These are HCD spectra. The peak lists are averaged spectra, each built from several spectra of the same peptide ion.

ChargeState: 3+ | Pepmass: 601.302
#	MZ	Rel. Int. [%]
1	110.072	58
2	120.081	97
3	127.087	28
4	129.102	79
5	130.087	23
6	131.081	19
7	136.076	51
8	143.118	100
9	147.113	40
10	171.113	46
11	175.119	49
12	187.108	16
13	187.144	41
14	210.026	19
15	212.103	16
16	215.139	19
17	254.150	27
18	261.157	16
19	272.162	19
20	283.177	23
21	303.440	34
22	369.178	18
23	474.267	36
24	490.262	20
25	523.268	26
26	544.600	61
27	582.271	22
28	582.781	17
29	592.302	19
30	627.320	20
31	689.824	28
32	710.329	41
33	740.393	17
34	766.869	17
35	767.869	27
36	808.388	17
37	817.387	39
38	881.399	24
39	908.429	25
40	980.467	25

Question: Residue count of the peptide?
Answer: Residue count: 16.

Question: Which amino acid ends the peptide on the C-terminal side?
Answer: Lysine, symbol K.

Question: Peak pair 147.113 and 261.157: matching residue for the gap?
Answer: Peak-to-peak difference 114.044; matches asparagine (N), residue mass 114.043.

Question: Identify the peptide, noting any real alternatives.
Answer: LGPGVDVNYM(ox)LHTQNK
Estimated confidence: secure

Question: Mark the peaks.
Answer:
mz,ion
143.118,a2
129.102,y1-H2O
544.600,y14+++
110.072,Imm-H
136.076,Imm-Y
171.113,b2
147.113,y1
689.824,y11++
767.869,y13++
254.150,internal PGV
130.087,y1-NH3
627.320,y5
490.262,y4
131.081,y2++
369.178,internal PGVD
582.781,y9++
261.157,y2
212.103,internal GPG